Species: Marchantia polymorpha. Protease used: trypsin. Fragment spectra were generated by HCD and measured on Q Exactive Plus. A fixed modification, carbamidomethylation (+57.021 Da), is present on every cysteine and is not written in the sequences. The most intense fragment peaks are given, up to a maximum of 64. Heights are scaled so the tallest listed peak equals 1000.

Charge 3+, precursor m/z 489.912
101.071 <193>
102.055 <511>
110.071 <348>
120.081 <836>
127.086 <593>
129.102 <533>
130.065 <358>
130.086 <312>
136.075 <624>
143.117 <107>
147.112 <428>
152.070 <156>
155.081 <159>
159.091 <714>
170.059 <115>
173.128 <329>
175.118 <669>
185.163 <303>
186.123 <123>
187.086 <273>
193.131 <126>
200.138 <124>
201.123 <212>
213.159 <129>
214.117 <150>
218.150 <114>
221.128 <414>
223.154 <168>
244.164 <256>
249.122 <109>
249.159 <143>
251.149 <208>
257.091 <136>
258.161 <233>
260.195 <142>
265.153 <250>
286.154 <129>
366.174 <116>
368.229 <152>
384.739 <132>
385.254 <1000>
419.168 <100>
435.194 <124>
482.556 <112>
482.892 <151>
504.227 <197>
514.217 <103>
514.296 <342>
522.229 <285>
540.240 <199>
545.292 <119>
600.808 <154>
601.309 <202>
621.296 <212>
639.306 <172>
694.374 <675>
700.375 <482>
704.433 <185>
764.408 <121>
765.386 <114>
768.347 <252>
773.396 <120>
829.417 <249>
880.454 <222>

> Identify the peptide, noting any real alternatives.
1) HIDSSVEWEPIR (confidence 99%)

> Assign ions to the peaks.
175.118: y1 +R; 385.254: y3 +PI; 193.131: y3++; 514.296: y4 +E; 700.375: y5 +W; 829.417: y6 +E; 251.149: b2 +HI; 366.174: b3 +D; 540.240: b5 +SS; 639.306: b6 +V; 768.347: b7 +E; 368.229: y3-NH3; 435.194: b4-H2O; 522.229: b5-H2O; 621.296: b6-H2O; 223.154: a2; 102.055: imm E; 110.071: imm H; 159.091: imm W

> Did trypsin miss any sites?
There are none.

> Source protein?
Uncharacterized protein (AXG93_2210s1170, A0A176VXX0), residues 211 to 222.

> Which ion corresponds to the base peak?
m/z 385.254 is due to y3, that is, the last 3 residues (PIR), charge 1+.